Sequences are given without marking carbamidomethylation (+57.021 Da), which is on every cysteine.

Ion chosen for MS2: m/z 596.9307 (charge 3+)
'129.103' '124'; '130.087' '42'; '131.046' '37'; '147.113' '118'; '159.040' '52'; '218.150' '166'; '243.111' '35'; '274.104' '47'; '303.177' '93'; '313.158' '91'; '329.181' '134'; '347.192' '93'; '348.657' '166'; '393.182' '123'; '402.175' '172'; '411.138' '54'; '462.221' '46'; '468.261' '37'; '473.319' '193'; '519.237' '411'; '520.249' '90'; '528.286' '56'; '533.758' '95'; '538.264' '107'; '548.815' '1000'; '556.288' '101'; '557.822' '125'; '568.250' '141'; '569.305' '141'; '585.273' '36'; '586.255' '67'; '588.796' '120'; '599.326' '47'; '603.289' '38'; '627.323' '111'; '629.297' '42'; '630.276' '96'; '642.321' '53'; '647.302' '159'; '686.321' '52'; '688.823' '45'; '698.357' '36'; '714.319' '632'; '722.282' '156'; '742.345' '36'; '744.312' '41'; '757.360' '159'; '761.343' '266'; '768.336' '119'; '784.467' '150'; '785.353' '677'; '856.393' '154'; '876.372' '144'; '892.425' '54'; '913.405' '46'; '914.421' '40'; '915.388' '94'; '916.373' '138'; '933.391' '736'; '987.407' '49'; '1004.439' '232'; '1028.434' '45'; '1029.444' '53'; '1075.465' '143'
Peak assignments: 933.39 -> y9, 785.35 -> b7, 714.32 -> b6, 519.24 -> y5, 761.34 -> y7, 1004.44 -> y10, 402.18 -> b3, 348.66 -> b6-H2O++, 218.15 -> y2, 757.36 -> a7, 647.30 -> y6, 856.39 -> b8, 876.37 -> y8, 1075.47 -> y11, 568.25 -> b5-H2O, 916.37 -> y9-NH3, 329.18 -> y3-H2O, 129.10 -> y1-H2O, 393.18 -> b7++, 768.34 -> b7-NH3, 147.11 -> y1, 630.28 -> y6-NH3, 915.39 -> y9-H2O, 347.19 -> y3, 586.26 -> b5, 1029.44 -> b10 iso1, 686.32 -> a6, 159.04 -> b1, 987.41 -> y10-NH3, 462.22 -> y4, 913.41 -> b9, 1028.43 -> b10, 629.30 -> y6-H2O, 130.09 -> y1-NH3, 744.31 -> y7-NH3, 131.05 -> a1, 243.11 -> int NQ
Proposed sequence: (carb)-DSRPSQAAGDNQGDEAK, probability 0.99
Modifications: carbamylation on the N-terminus; Elemental formula: C68H109N25O32; Calculated mass: 1787.7670 Da; Matched intensity: 66%; Source protein: Thyroid hormone receptor-associated protein 3 (THRAP3, Q9Y2W1); Species: Homo sapiens; Stretches of unproven order: S2-R3, P4-S5

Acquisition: The specimen is from Homo sapiens. The peptides come from proteins digested with trypsin. Peptide fragmentation: HCD.